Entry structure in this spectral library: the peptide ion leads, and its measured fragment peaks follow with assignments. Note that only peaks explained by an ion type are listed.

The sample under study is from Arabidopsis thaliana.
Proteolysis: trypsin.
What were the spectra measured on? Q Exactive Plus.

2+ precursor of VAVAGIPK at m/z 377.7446
70.066 296 imm(P)
72.081 999 imm(V)
84.081 180 imm(K-NH3)
86.097 779 imm(L/I)
129.102 280 y1-H2O
130.086 54 y1-NH3
143.118 360 a2
147.113 120 y1
171.113 314 b2
226.154 68 y2-H2O
228.135 66 int(VAG)
244.166 484 y2
299.171 48 int(AVAG)
414.272 56 y4
485.310 124 y5
584.379 100 y6
655.414 65 y7
Est. probability: 99%